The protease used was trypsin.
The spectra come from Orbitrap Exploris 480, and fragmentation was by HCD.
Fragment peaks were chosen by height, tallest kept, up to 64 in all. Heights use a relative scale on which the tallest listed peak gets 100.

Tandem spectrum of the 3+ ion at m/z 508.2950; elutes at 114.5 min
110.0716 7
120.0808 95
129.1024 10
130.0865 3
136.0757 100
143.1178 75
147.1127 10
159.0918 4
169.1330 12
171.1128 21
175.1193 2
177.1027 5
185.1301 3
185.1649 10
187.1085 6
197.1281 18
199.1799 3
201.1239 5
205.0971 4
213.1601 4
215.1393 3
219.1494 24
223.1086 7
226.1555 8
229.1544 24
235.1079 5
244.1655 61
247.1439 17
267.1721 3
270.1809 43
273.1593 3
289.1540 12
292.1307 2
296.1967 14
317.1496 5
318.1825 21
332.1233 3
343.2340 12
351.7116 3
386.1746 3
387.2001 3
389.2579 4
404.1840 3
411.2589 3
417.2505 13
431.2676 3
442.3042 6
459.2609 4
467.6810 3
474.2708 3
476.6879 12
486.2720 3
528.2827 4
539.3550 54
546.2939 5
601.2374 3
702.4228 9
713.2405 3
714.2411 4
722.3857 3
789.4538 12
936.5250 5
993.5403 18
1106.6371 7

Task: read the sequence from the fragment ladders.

The precursor is at m/z 508.2950, its charge is 3+, and its neutral mass is 1521.863 Da.

y fragments, read from the C-terminus, starting with one water and one proton (19.018):
y1 147.1127: +128.0949 = K
y2 244.1655: +97.0528 = P
y3 343.2340: +99.0685 = V
y4 442.3042: +99.0702 = V
y5 539.3550: +97.0508 = P
y6 702.4228: +163.0678 = Y
y7 789.4538: +87.0310 = S
y8 936.5250: +147.0712 = F
y9 993.5403: +57.0153 = G
y10 1106.6371: +113.0968 = L/I
Last y ion to whole peptide (MH+): 416.23 = residues left unassigned

Stepping through the b ions from the N-terminus, beginning from a proton (1.007):
b2 171.1128: +170.1055 = maybe A + V, or G + L/I; order not shown
b3 318.1825: +147.0697 = F
b4 417.2505: +99.0680 = V

Result: <gap 170.1055>FVLGFSYPVVPK, incomplete where a mass is shown. I and L are not distinguished.

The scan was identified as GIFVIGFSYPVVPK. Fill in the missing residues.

Gap 170.1055 -> GI (170.106)
Peptide mass: 1521.860 Da (calculated).

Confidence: confident, 99%
Annotation:
147.1127,y1
244.1655,y2
343.2340,y3
442.3042,y4
539.3550,y5
270.1809,y5++
702.4228,y6
351.7116,y6++
789.4538,y7
936.5250,y8
993.5403,y9
1106.6371,y10
171.1128,b2
318.1825,b3
417.2505,b4
129.1024,y1-H2O
130.0865,y1-NH3
226.1555,y2-H2O
143.1178,a2
389.2579,a4
169.1330,int. PV-CO
177.1027,int. GF-CO
185.1649,int. VI-CO
197.1281,int. PV
205.0971,int. GF
213.1601,int. VI
219.1494,int. FV-CO
235.1079,int. FS
247.1439,int. FV
292.1307,int. GFS
296.1967,int. PVV
459.2609,int. YPVV
120.0808,imm(F)
136.0757,imm(Y)